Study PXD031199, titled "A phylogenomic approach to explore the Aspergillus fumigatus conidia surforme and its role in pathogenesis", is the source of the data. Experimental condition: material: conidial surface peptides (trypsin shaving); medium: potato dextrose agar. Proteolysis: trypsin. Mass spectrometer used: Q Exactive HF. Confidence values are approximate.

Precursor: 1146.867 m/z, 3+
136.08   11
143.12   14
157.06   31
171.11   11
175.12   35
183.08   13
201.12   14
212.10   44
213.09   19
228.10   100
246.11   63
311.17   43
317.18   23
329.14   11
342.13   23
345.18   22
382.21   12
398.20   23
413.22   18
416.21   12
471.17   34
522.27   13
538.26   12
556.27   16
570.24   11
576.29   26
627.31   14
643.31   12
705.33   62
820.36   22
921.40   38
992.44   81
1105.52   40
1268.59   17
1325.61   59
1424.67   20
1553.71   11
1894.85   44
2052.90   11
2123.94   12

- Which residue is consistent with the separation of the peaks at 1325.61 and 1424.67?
  The spacing comes out at 99.06. That corresponds to valine (V), residue mass 99.07.

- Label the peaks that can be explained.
  175.12 [y1], 413.22 [y3], 576.29 [y4], 705.33 [y5], 820.36 [y6], 921.40 [y7], 992.44 [y8], 1105.52 [y9], 1268.59 [y10], 1325.61 [y11], 1424.67 [y12], 1553.71 [y13], 1894.85 [y16], 2052.90 [y18], 2123.94 [y19], 246.11 [b3], 345.18 [b4], 157.06 [b2-H2O], 228.10 [b3-H2O], 317.18 [a4], 143.12 [internal AV-CO], 171.11 [internal AV], 201.12 [internal VT], 212.10 [internal PN], 213.09 [internal PD], 311.17 [internal PNV], 342.13 [internal PDE], 382.21 [internal PNVA], 398.20 [internal SPNV], 471.17 [internal PDEE], 570.24 [internal PDEEV], 136.08 [Imm-Y]

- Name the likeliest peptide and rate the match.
  SSAVTGSGLGTSPNVAGTPDEEVGYIATDEYTHR - secure

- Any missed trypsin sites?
  No missed sites.

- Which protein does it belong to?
  Altered inheritance of mitochondria protein 21 (Aud_003354, A0A8E0QQ01, Aspergillus udagawae), residues 314 to 347; it is shared, with other genes numbering 6.

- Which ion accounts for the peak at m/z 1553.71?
  The peak at m/z 1553.71 is y13: the last 13 residues (EVGYIATDEYTHR), charge 1+.